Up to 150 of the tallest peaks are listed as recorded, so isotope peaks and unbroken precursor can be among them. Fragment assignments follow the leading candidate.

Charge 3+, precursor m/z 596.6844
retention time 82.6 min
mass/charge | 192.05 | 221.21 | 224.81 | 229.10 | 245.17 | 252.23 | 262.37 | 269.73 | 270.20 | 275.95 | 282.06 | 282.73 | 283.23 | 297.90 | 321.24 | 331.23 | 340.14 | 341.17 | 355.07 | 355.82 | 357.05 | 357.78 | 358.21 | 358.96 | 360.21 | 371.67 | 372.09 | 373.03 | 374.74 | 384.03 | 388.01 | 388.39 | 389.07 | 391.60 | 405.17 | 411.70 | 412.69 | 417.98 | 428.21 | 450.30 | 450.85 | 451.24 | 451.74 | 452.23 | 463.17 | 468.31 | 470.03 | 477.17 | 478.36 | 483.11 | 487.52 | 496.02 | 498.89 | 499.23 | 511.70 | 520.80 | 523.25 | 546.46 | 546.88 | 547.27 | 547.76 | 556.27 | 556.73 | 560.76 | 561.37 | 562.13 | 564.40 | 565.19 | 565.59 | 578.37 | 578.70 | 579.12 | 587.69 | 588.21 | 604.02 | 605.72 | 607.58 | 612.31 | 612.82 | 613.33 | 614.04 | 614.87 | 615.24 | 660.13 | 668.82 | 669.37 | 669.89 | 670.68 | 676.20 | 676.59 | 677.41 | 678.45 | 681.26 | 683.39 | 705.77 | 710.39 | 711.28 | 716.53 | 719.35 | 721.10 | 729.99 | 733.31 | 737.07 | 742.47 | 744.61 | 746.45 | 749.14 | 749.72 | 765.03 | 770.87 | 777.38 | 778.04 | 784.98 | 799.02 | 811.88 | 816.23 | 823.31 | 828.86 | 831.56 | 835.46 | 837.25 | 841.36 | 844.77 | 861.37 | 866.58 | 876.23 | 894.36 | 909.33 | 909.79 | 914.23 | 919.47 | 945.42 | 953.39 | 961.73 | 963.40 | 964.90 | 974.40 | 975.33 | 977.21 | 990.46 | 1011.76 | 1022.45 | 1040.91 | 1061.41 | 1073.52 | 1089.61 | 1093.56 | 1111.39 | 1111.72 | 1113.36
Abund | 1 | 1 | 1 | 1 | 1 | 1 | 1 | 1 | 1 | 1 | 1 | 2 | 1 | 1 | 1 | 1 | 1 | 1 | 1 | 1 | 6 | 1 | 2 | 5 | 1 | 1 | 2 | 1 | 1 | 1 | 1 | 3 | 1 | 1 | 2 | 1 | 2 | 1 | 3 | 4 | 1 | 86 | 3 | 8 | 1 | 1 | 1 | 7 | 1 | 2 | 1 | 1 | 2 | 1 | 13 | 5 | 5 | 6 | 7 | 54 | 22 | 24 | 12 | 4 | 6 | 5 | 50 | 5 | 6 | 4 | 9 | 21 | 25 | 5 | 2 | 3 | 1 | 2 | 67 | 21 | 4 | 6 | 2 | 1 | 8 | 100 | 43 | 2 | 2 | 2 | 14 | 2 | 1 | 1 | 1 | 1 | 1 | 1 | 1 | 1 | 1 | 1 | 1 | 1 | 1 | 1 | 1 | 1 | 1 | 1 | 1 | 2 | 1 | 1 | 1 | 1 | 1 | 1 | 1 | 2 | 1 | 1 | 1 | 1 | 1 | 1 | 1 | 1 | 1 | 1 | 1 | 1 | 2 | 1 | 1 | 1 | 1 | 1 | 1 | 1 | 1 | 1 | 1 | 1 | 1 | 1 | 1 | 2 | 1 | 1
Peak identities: 451.24 is y1 | 564.40 is y2 | 677.41 is y3 | 835.46 is y5 | 477.17 is b5++ | 520.80 is b6++ | 556.27 is b7++ | 612.82 is b8++ | 669.37 is b9++ | 511.70 is b6-H2O++ | 547.27 is b7-H2O++ or y2-NH3 | 678.45 is y3 iso1
Suggested sequence: [TMTpro]-NYELESALLK[TMTpro]
Assignment confidence: confident, 99%
Chemical formula: C69[13C]14H136N14[15N]4O24; Calculated monoisotopic mass: 1787.0326 Da; Precursor mass error: -0.7 ppm; Explained intensity: 52%; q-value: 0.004; Protein: UTP--glucose-1-phosphate uridylyltransferase (KY5_3383c, A0A291Q9L7); Residues: 78-87; Taxon: Streptomyces formicae; Measured neutral mass: 1787.031 Da; Residues whose order the peaks leave open: N1-E5

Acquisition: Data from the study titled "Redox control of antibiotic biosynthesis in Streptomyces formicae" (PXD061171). The sample analysed here came from Streptomyces formicae. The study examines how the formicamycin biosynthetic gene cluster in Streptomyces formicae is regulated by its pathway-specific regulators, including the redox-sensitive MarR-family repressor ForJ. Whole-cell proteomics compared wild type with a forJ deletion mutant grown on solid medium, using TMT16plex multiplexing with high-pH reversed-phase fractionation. Experimental condition: material: whole-cell biomass; medium: SFM agar; time: 5 days growth. For digestion, trypsin was used. Instrument: Orbitrap Eclipse, CID. Expect fragment mass errors of up to 0.5 m/z.